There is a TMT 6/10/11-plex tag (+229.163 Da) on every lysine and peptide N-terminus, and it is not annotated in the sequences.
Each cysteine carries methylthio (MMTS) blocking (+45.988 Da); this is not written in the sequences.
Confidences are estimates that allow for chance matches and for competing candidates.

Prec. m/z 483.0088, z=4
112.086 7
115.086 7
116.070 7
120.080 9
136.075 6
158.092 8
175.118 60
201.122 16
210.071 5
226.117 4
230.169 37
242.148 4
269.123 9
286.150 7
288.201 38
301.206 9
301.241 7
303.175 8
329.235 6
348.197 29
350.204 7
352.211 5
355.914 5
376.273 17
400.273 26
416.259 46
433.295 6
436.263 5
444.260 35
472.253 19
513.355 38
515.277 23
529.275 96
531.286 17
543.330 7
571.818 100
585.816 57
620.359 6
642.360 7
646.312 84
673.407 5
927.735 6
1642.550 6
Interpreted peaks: y_1 +R 175.118, y_2 +Q 303.175, y_3 +L 416.259, y_4 +D 531.286, y_5 +D 646.312, b_1 +V 329.235, b_2 +D 444.260, b_3 +V 543.330, b_6^2 +ERD 472.253, b_7^2 +N 529.275, b_8^2 +L 585.816, b_9^2 +I 642.360, y_1-NH3 158.092, y_2-NH3 286.150, a_1 301.241, int LQ 242.148, imm. R-NH3 112.086, cleaved tag 230.169
Leading candidate: VDVERDNLIDDLQR (prob. 99%)
Mods: only the fixed ones
Molecular formula: C78[13C]4H138N23[15N]O29
Error: -5.4 ppm
Intensity explained: 57%
Bond coverage: 11 of 13
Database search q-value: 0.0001
Order not fixed by the main ion series: E4-D6

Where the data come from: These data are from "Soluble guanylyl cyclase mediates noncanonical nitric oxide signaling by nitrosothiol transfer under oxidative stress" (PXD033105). Organisms in this study: Mus musculus and Rattus norvegicus. Protease used: trypsin. Instrument | Q Exactive HF.